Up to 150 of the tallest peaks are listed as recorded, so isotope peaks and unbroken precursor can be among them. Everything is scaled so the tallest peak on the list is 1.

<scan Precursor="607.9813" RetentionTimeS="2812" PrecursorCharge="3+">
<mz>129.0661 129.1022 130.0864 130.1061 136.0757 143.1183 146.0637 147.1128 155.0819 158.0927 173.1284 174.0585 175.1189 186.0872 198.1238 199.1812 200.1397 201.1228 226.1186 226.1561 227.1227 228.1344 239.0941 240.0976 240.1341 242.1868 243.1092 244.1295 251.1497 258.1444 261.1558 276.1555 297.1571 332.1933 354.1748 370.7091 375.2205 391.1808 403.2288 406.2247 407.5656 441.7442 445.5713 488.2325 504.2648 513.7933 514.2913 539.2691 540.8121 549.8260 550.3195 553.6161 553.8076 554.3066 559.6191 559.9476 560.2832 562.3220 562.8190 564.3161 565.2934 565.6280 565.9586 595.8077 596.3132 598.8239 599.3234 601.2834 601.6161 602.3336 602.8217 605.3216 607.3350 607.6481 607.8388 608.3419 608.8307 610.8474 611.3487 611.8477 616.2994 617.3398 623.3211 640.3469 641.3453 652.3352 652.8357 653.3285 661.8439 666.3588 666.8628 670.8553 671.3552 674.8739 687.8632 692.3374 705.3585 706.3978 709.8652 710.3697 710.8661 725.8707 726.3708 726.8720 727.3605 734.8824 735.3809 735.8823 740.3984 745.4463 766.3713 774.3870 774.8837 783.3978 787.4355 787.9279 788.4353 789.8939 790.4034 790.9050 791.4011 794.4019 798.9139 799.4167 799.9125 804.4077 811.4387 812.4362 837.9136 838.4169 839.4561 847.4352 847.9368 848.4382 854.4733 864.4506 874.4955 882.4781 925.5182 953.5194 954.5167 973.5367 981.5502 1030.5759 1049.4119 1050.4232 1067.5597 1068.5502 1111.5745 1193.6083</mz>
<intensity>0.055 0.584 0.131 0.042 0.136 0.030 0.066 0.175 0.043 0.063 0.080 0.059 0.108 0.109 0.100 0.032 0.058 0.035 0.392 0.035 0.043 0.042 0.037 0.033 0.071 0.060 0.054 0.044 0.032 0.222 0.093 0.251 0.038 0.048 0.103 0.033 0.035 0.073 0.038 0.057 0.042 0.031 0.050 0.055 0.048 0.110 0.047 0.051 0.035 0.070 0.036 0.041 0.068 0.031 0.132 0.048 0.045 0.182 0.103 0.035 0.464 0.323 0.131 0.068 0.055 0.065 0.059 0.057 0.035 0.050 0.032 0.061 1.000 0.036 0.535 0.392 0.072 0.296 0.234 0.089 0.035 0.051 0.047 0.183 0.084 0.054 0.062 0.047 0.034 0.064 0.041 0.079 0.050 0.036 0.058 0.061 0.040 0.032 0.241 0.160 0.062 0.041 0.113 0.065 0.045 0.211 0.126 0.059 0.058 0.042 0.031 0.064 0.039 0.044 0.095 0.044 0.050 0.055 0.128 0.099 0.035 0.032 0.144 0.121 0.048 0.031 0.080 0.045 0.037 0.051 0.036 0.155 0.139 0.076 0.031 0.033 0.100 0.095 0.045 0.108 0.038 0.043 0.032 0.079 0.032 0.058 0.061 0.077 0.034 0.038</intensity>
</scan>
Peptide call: GAPQQMEVARHLIDEK, 0.99
Elemental formula: C77H128N24O25S
Calculated mass: 1820.9203 Da
Explained intensity: 37%
Bonds covered: 12 of 15
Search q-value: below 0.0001
From protein: Far upstream element (FUSE) binding protein 3 (Fubp3, Q3TIX6)
Residues: 409-424
Protein's organism: Mus musculus
Order not shown by the fragments: G1-A2, A9-H11
Annotation: y1-H2O (129.1022); y14 3+ (565.2934); b3 (226.1186); y14 3+ 13C (565.6280); y2 (276.1555); y2-H2O (258.1444); y12 2+ (734.8824); y1 (147.1128); y14 2+ (847.4352); y13 2+ (798.9139); y14 2+ 13C (847.9368); y1-NH3 (130.0864); y14 3+ 13C2 (565.9586); y13-NH3 2+ (790.4034); y12 2+ 13C (735.3809); y13 2+ 13C (799.4167); y12-NH3 2+ (726.3708); b4 (354.1748); a3 (198.1238); y13-NH3 2+ 13C (790.9050); y11 2+ (670.8553); y14 2+ 13C2 (848.4382); y3 (391.1808); y12-NH3 2+ 13C (726.8720); y10 2+ (605.3216); y12 2+ 13C2 (735.8823); y13-H2O 2+ (789.8939); b2 (129.0661); b15 2+ (838.4169); y5 (617.3398); y11 2+ 13C (671.3552); y13 2+ 13C2 (799.9125); y4 (504.2648); b3 13C (227.1227); y1-H2O 13C (130.1061); y12-H2O 2+ (725.8707); internal APQ (297.1571); y13-NH3 2+ 13C2 (791.4011); y9 2+ (540.8121); y11-H2O 2+ (661.8439); y8 (981.5502)

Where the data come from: The origin of the sample is Mus musculus. Sample details: strain: NRAS-mutated mouse melanoma cells; material: cultured melanoma cells; medium: HAM F-12 with 10% fetal bovine serum; extract: anti-ARAF immunoprecipitation, on-bead tryptic digest. Protein digestion was performed with trypsin. The instrument in this experiment was Q Exactive HF-X; ions were fragmented by HCD.